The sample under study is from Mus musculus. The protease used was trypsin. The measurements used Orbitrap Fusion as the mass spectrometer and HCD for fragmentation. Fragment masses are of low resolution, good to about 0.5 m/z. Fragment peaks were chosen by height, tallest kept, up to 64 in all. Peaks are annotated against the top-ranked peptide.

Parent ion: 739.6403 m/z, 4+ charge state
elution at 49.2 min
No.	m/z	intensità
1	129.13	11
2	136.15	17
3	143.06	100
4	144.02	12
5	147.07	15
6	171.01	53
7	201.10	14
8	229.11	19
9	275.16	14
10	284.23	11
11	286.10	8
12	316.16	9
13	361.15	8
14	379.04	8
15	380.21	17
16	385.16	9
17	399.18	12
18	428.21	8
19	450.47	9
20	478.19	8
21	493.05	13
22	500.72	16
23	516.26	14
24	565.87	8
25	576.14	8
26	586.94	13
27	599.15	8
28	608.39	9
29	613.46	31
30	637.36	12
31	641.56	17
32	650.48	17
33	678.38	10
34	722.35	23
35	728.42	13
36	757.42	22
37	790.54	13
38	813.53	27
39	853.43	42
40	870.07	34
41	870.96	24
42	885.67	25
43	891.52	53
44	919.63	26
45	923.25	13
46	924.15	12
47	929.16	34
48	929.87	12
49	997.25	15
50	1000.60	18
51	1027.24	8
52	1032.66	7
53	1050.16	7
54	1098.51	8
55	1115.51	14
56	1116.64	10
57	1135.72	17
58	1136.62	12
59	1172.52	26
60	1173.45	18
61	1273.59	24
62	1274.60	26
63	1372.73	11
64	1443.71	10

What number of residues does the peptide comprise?
29 amino acid residues.

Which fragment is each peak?
147.07 y1+ +K, 275.16 y2+ +K, 613.46 y6+, 728.42 y7+ +D, 1000.60 y10+ +GTN, 500.72 y10++, 1115.51 y11+ +D, 1172.52 y12+ +G, 586.94 y12++, 1273.59 y13+ +T, 1372.73 y14+ +V, 1443.71 y15+ +A, 722.35 y15++, 885.67 y18++ +QVV, 1135.72 y22++, 790.54 y23+++ +V, 853.43 y25+++ +ST, 891.52 y26+++ +D, 929.16 y27+++ +I, 171.01 b2+ +GI, 284.23 b3+ +I, 399.18 b4+ +D, 1098.51 y11-NH3+, 143.06 a2+, 1116.64 y11+ M+1, 1173.45 y12+ M+1

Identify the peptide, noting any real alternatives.
GIIDSTVSEQRQVVAVTGDGTNDGPALKK (0.99)